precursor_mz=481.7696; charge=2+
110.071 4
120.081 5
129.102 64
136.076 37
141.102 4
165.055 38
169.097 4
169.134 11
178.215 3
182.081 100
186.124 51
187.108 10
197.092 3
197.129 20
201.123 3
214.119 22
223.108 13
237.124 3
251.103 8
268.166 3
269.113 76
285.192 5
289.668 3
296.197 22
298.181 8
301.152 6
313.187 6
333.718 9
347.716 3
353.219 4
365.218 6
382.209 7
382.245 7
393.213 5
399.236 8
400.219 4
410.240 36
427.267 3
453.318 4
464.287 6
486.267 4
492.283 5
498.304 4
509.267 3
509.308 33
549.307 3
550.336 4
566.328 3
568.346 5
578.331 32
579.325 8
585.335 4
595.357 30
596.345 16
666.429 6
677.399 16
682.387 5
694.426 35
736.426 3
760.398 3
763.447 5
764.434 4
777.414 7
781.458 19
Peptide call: GKPVVNVSY
Probability: 99%
Modified residues: none; Elemental formula: C44H71N11O13; Theoretical neutral mass: 961.5233 Da; Error: +1.4 ppm; Bonds covered: 5 of 8; Taxon: Homo sapiens
Peak annotations: Imm-Y = 136.08; b2-NH3 = 169.10; int. PV-CO = 169.13; y1 = 182.08; b2 = 186.12; int. VS = 187.11; int. PV = 197.13; int. VN = 214.12; y2-H2O = 251.10; y2 = 269.11; b6-NH3++ = 289.67; int. PVV = 296.20; b6++ = 298.18; int. NVS = 301.15; int. VVN = 313.19; b7++ = 347.72; b4-NH3 = 365.22; b4 = 382.25; int. VNVS = 400.22; int. PVVN = 410.24; b5-NH3 = 464.29; int. PVVNV = 509.31; b6-NH3 = 578.33; b6 = 595.36; int. PVVNVS = 596.35; a7 = 666.43; b7-NH3 = 677.40; b7 = 694.43; b8-H2O = 763.45; b8-NH3 = 764.43; y7 = 777.41; b8 = 781.46

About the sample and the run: Sample source (organism): Homo sapiens. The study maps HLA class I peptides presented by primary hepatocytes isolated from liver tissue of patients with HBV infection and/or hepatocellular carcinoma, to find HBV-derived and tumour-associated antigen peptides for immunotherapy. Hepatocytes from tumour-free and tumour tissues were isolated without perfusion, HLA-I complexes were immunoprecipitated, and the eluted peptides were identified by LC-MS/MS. Enzyme field: none; sample not digested. Mass spectrometer: Orbitrap Fusion Lumos. Fragmentation method: HCD.